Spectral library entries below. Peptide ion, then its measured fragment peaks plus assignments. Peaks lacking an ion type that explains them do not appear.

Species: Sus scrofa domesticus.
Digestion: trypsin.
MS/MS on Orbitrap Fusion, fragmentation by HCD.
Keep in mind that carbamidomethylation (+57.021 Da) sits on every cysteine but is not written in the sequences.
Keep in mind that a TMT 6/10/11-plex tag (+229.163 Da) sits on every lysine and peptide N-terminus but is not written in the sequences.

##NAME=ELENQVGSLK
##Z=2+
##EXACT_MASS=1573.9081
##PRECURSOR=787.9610
230.170 : 1000 "tag ion"; 331.218 : 249 "a1"; 359.213 : 595 "b1"; 376.275 : 526 "y1"; 444.301 : 94 "a2"
472.297 : 242 "b2"; 489.359 : 160 "y2"; 573.344 : 107 "a3"; 576.392 : 113 "y3"; 601.339 : 347 "b3"
633.413 : 503 "y4"; 715.381 : 232 "b4"; 732.481 : 245 "y5"; 778.955 : 90 "parent-H2O^2"; 779.449 : 303 "parent-NH3^2"
815.446 : 174 "a5"; 843.439 : 450 "b5"; 860.539 : 74 "y6"; 914.513 : 55 "a6"; 942.507 : 211 "b6"
974.581 : 183 "y7"; 999.528 : 81 "b7"; 1086.566 : 125 "b8"; 1103.625 : 96 "y8"; 1216.705 : 72 "y9"
1217.704 : 81 "y9 iso1"
Match confidence: very high

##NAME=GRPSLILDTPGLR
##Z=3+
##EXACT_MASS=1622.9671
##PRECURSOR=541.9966
155.081 : 150 "PG internal"; 158.092 : 231 "y1-NH3"; 175.118 : 1000 "y1"; 222.149 : 165 "b2^2"; 230.169 : 509 "tag ion"
425.250 : 257 "y4-NH3"; 426.264 : 192 "b2-NH3"; 427.276 : 260 "b6^2"; 442.276 : 372 "y4"; 591.853 : 265 "b9^2"
610.349 : 508 "b4-NH3"; 658.349 : 264 "y6"; 668.889 : 284 "b11^2"; 669.391 : 310 "y12^2"; 723.433 : 426 "b5-NH3"
771.434 : 438 "y7"; 836.515 : 171 "b6-NH3"; 884.515 : 213 "y8"
Match confidence: very high